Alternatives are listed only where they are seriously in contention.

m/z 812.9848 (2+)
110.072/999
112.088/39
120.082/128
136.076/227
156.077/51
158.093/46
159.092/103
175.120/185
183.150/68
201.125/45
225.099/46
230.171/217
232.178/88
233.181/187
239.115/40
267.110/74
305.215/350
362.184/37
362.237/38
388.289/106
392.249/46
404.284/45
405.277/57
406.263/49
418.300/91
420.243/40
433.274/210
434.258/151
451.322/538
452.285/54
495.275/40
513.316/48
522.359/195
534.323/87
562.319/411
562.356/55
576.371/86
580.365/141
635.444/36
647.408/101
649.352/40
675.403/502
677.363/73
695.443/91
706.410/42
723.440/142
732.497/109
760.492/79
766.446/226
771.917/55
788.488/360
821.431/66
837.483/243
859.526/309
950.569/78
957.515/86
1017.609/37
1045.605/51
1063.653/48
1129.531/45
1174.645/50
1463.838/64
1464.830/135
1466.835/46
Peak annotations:
- y1, 451.322
- y2, 580.365
- y3, 766.446
- y4, 837.483
- y5, 950.569
- y6, 1063.653
- b1, 433.274
- b2, 562.319
- b3, 675.403
- b4, 788.488
- b5, 859.526
- b6, 1045.605
- b7, 1174.645
- y2-H2O, 562.356
- a1, 405.277
- a2, 534.323
- a3, 647.408
- a4, 760.492
- a6, 1017.609
- imm W, 159.092
- tag ion, 305.215
Ranked matches:
1) [+304.2071]-QELIAWEK[+304.2071] (confident, 99%)
Modified residues: a TMTpro tag on the N-terminus and a TMTpro tag on K8
Elemental formula: C63[13C]14H123N13[15N]4O20
Monoisotopic mass: 1623.9481 Da
Error: +4.2 ppm
Matched intensity: 47%
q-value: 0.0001
Source protein: Sodium- and chloride-dependent betaine transporter (Slc6a12, P31651)
Protein positions: 603-610

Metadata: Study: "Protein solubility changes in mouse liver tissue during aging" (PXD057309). In terms of species, the sample is from Mus musculus. Experimental condition: run type: fraction series; material: liver; fraction: 48. Proteins were subjected to digestion with trypsin. MS2 spectra: HCD, acquired on Orbitrap Exploris 480.